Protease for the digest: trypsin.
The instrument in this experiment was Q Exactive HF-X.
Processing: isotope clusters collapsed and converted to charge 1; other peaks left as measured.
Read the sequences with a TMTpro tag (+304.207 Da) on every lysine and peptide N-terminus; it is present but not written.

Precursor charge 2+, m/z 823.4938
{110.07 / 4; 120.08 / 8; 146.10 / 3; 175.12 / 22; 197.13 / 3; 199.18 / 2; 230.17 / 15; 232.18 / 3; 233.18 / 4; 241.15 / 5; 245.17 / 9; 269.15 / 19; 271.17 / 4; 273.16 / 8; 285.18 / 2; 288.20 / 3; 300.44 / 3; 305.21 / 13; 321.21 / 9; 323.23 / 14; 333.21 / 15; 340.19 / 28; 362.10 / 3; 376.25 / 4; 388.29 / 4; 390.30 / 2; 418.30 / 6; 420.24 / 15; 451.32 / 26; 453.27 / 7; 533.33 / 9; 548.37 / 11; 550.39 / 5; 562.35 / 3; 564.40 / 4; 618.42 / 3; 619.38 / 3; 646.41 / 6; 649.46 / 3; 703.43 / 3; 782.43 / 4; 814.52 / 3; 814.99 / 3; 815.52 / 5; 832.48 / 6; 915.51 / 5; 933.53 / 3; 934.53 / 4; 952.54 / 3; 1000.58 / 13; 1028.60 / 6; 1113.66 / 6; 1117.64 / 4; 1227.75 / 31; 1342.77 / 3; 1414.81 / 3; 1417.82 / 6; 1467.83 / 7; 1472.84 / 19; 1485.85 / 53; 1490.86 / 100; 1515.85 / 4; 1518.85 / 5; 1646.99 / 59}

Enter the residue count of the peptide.
12 residues in total.

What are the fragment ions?
175.12 [y1], 288.20 [y2], 814.52 [y7], 1000.58 [y9], 1113.66 [y10], 420.24 [b1], 533.33 [b2], 646.41 [b3], 703.43 [b4], 832.48 [b5], 933.53 [b6], 1117.64 [b8], 915.51 [b6-H2O], 1028.60 [b7-H2O], 618.42 [a3], 305.21 [tag ion]

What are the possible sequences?
DLLGETLAQLIR
Probability: 0.99

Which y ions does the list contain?
y1, y2, y7, y9 and y10.